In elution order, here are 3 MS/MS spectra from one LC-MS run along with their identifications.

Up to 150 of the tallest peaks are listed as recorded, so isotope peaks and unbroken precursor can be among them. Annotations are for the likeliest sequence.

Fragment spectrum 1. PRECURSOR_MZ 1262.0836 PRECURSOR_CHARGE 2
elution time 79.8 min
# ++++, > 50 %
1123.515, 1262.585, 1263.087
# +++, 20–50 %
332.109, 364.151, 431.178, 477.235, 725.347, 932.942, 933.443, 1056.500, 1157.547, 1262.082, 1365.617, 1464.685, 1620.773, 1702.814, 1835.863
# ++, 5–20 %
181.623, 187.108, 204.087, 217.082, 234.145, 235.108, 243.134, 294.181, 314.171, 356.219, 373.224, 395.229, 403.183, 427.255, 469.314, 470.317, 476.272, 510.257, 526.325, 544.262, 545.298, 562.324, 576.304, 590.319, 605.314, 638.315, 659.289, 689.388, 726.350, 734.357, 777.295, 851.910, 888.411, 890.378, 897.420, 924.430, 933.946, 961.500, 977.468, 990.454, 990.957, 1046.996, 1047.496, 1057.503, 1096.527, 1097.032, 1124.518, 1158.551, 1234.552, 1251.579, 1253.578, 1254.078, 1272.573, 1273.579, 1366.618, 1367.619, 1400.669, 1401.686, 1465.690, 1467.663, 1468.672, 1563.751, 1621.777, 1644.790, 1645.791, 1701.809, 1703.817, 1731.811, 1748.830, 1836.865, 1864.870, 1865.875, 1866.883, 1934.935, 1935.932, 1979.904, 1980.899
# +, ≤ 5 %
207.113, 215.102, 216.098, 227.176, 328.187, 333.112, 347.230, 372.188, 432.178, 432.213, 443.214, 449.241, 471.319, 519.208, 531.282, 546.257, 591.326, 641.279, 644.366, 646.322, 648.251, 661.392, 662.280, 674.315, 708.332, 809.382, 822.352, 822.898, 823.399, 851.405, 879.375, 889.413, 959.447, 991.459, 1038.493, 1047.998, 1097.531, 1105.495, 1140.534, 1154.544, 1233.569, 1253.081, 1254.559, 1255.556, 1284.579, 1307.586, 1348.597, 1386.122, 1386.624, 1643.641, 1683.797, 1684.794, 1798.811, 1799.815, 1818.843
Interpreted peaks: 294.181 [y2+ +FK], 395.229 [y3+ +T], 510.257 [y4+ +D], 638.315 [y5+ +Q], 725.347 [y6+ +S], 888.411 [y7+ +Y], 959.447 [y8+ +A], 1056.500 [y9+ +P], 1157.547 [y10+ +T], 1272.573 [y11+ +D], 1400.669 [y12+ +K], 1644.790 [y14+ +PF], 822.898 [y14++], 1701.809 [y15+ +G], 851.405 [y15++], 1864.870 [y16+ +Y], 932.942 [y16++], 1979.904 [y17+ +D], 990.454 [y17++], 1046.996 [y18++ +L], 1096.527 [y19++ +V], 217.082 [b2+ +SE], 332.109 [b3+ +D], 431.178 [b4+ +V], 544.262 [b5+ +L], 659.289 [b6+ +D], 822.352 [b7+ +Y], 879.375 [b8+ +G], 1251.579 [b11+ +PFK], 1467.663 [b13+ +DT], 1798.811 [b16+ +PAY], 1038.493 [y9-H2O+], 1254.559 [y11-H2O+], 1255.556 [y11-NH3+], 1683.797 [y15-H2O+], 924.430 [y16-NH3++], 641.279 [b6-H2O+], 1233.569 [b11-H2O+], 1234.552 [b11-NH3+], 1348.597 [b12-H2O+], 809.382 [b15-H2O++], 403.183 [a4+], 1253.578 [parent-NH3++], 1262.082 [parent++], 187.108 [internal DV-CO], 215.102 [internal DV], 216.098 [internal SQ], 328.187 [internal DVL], 373.224 [internal PFK], 443.214 [internal DVLD], 662.280 [internal PAYSQD], 333.112 [b3+ isotope], 432.178 [b4+ isotope], 726.350 [y6+ isotope], 823.399 [y14++ isotope], 851.910 [y15++ isotope], 889.413 [y7+ isotope], 933.443 [y16++ isotope], 933.946 [y16++ 2nd isotope], 990.957 [y17++ isotope], 991.459 [y17++ 2nd isotope], 1047.496 [y18++ isotope], 1047.998 [y18++ 2nd isotope], 1057.503 [y9+ isotope], 1097.032 [y19++ isotope], 1097.531 [y19++ 2nd isotope], 1158.551 [y10+ isotope], 1254.078 [parent-NH3++ isotope], 1262.585 [parent++ isotope], 1263.087 [parent++ 2nd isotope], 1273.579 [y11+ isotope], 1468.672 [b13+ isotope], 1645.791 [y14+ isotope], 1684.794 [y15-H2O+ isotope], 1702.814 [y15+ isotope], 1703.817 [y15+ 2nd isotope], 1799.815 [b16+ isotope], 1865.875 [y16+ isotope], 1866.883 [y16+ 2nd isotope], 1980.899 [y17+ isotope]
Top hit: SEDVLDYGPFKDTPAYSQDTFK [99%]
PTMs: none
Explained intensity: 58%
Cleavages seen: 18 of 21
Protein match: Dolichyl-diphosphooligosaccharide--protein glycosyltransferase subunit 1 (Rpn1, G3HID0)
Species: Cricetulus griseus
Further peaks fit a co-eluting peptide: YAELLVSQGVVNQPEYEEEISK (2+), giving 234.145 [y2+], 235.108 [b2+], 347.230 [y3+], 364.151 [b3+], 476.272 [y4+], 477.235 [b4+], 590.319 [b5+], 605.314 [y5+], 689.388 [b6+], 734.357 [y6+], 897.420 [y7+], 961.500 [b9+], 1123.515 [y9+], 1365.617 [y11+], 1464.685 [y12+], 1563.751 [y13+], 1620.773 [y14+], 1748.830 [y15+], 1835.863 [y16+], 1934.935 [y17+]

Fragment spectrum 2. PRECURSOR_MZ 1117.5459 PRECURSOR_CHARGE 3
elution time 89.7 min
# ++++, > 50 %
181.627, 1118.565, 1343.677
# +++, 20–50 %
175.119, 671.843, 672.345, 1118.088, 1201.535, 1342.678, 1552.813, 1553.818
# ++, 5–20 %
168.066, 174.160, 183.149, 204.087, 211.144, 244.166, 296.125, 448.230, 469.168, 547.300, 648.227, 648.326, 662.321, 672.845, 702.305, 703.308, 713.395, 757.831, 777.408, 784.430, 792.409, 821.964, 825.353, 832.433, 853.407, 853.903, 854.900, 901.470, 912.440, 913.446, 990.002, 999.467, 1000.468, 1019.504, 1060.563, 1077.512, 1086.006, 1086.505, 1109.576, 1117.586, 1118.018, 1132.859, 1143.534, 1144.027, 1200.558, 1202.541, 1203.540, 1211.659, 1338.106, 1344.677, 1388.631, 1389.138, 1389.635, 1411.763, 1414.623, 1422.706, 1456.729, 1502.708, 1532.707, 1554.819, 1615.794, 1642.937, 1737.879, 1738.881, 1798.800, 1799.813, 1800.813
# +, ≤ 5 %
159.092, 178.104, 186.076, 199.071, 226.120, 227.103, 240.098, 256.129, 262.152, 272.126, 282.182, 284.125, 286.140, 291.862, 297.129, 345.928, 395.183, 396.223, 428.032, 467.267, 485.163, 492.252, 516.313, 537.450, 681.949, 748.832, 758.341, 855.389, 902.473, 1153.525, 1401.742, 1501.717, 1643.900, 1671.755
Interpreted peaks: 175.119 [y1+ +R], 262.152 [y2+ +S], 448.230 [y3+ +W], 547.300 [y4+ +V], 662.321 [y5+ +D], 832.433 [y7+ +GI], 1342.678 [y12+], 671.843 [y12++], 1552.813 [y14+ +PL], 1737.879 [y16+ +GQ], 702.305 [b6+], 912.440 [b8+ +PL], 999.467 [b9+ +S], 1201.535 [b11+ +SD], 757.831 [b14++ +PDT], 1798.800 [b17+ +VGQ], 748.832 [b14-H2O++], 284.125 [internal PGE], 286.140 [internal GID], 396.223 [internal GQPL], 159.092 [imm(W)], 672.345 [y12++ isotope], 672.845 [y12++ 2nd isotope], 703.308 [b6+ isotope], 913.446 [b8+ isotope], 1202.541 [b11+ isotope], 1203.540 [b11+ 2nd isotope], 1343.677 [y12+ isotope], 1344.677 [y12+ 2nd isotope], 1553.818 [y14+ isotope], 1554.819 [y14+ 2nd isotope], 1738.881 [y16+ isotope], 1799.813 [b17+ isotope], 1800.813 [b17+ 2nd isotope]
Top hit: REEGETPLSSDPDTVGQPLPGENLGIDVWSR [90%]
PTMs: none
Explained intensity: 41%
Cleavages seen: 14 of 30

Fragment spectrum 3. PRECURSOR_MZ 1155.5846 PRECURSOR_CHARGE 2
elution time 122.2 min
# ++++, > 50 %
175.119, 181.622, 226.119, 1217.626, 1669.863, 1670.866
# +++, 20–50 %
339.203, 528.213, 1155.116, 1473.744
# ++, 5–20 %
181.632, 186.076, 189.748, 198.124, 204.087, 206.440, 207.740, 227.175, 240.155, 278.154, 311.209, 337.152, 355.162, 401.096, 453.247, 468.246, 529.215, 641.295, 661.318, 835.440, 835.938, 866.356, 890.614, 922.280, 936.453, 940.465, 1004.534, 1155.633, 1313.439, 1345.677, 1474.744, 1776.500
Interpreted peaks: 278.154 [y2+ +MK], 936.453 [y8+], 1217.626 [y11+ +PLA], 1345.677 [y12+ +Q], 1473.744 [y14+ +GA], 1669.863 [y16+ +PV], 835.440 [y16++], 1004.534 [y19++ +PQL], 528.213 [b4+], 641.295 [b5+ +L], 337.152 [internal EPQ-H2O], 339.203 [internal PQL], 355.162 [internal EPQ], 453.247 [internal PVGAQ], 468.246 [internal EPQL], 529.215 [b4+ isotope], 835.938 [y16++ isotope], 1474.744 [y14+ isotope], 1670.866 [y16+ isotope]
Top hit: (ac)-MEPQLPVGAQPLAMVEGLEMK [90%]
PTMs: acetylation on the N-terminus
Explained intensity: 50%
Cleavages seen: 8 of 20
Protein match: Inositol polyphosphate 5-phosphatase OCRL (Ocrl, A0A8C2M2J4)
Species: Cricetulus griseus

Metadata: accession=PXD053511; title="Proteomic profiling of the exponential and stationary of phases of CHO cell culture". organism=Cricetulus griseus. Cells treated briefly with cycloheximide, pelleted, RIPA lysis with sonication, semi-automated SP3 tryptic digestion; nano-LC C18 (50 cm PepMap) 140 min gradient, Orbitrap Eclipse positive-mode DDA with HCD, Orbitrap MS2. Recorded for this sample: strain: CHO-K1GS (non-antibody producing); material: cell pellet; medium: CD FortiCHO with 4 mM L-glutamine; treatment: cycloheximide before harvest; dose: 100 µg/ml for 5 min; time: 96 h (exponential phase). The proteins had been digested by trypsin. Tandem mass spectra were obtained on Orbitrap Eclipse by means of HCD fragmentation.